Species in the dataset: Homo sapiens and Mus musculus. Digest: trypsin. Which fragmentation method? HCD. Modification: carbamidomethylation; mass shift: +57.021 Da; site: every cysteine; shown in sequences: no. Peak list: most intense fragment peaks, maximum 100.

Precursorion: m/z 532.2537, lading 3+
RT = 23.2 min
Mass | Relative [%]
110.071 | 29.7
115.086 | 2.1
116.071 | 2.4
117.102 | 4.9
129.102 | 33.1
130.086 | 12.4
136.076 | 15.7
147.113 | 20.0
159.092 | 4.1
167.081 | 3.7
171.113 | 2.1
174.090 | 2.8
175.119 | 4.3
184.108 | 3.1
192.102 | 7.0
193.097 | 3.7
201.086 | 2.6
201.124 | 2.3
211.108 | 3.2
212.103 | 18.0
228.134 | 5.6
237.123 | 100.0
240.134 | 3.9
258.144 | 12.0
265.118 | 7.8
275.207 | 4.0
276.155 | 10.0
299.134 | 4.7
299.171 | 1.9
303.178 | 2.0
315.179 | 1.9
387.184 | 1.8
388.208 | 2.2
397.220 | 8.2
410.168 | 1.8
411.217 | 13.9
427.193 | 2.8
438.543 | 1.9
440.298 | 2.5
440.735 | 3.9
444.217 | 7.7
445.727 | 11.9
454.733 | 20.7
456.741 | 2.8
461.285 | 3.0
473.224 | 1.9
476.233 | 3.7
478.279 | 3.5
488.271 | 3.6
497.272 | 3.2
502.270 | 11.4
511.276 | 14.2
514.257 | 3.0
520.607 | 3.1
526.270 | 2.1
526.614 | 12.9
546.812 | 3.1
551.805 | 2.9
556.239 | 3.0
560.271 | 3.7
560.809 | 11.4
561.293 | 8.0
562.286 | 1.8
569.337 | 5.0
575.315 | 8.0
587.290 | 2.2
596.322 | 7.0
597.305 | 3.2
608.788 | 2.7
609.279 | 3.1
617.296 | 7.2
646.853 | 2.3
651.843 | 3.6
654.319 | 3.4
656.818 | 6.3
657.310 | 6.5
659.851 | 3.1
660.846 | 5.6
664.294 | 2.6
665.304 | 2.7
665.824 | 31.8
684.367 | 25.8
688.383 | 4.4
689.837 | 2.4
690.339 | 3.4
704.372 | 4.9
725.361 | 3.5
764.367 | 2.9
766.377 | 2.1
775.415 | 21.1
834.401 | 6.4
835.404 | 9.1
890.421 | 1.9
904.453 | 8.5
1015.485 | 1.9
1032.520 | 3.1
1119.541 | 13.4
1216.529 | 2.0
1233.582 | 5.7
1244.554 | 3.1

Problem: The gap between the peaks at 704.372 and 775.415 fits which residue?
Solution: The gap amounts to 71.043; the matching residue is alanine (A) at residue mass 71.037.

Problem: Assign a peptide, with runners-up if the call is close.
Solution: TYPNSQEAENWKK
Estimated confidence: high

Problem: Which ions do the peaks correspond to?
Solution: 129.102 is y1-H2O, 130.086 is y1-NH3, 136.076 is Y immonium, 147.113 is y1, 159.092 is W immonium, 237.123 is a2, 265.118 is b2, 275.207 is y2, 299.134 is internal-PNS, 388.208 is y6^2+, 427.193 is internal-PNSQ, 444.217 is y7-NH3^2+, 461.285 is y3, 556.239 is internal-PNSQE, 560.271 is y9^2+, 608.788 is y10-NH3^2+, 617.296 is y10^2+, 656.818 is y11-H2O^2+, 657.310 is y11-NH3^2+, 665.824 is y11^2+, 704.372 is y5, 775.415 is y6, 904.453 is y7, 1015.485 is y8-NH3, 1032.520 is y8, 1119.541 is y9, 1233.582 is y10

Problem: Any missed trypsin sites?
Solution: The count is 1, after K12.

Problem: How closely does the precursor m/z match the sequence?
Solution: The computed m/z is 532.2547; the error is therefore -1.9 ppm.